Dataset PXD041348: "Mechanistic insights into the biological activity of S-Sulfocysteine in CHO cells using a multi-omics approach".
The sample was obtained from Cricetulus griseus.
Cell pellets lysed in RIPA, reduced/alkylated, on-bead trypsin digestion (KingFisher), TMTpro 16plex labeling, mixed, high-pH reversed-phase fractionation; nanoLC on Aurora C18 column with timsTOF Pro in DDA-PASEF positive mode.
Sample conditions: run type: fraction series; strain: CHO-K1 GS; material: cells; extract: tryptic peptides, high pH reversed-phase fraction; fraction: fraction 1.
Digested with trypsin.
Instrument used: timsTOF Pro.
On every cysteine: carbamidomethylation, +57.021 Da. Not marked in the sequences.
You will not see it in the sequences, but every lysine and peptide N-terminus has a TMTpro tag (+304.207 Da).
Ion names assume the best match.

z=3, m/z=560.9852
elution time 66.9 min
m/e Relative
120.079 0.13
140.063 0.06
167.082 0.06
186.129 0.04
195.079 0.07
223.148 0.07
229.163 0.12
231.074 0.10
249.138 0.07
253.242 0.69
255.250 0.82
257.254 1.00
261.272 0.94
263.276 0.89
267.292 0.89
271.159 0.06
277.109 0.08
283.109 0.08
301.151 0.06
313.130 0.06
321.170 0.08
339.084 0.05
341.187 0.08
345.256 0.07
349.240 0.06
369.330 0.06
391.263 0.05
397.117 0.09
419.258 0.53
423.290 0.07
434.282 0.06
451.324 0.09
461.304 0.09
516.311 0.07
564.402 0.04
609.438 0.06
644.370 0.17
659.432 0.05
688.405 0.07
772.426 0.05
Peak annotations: a1 = 391.263 | b1 = 419.258 | y1 = 451.324 | b2 = 516.311 | y2 = 564.402 | b3 = 644.370 | b4 = 772.426
Best candidate: NPQQEESLK (probable, 90%)
Mods: only the fixed ones
Monoisotopic mass: 1679.9339 Da
Bond coverage: 6 of 8
Precursor neutral mass: 1679.934 Da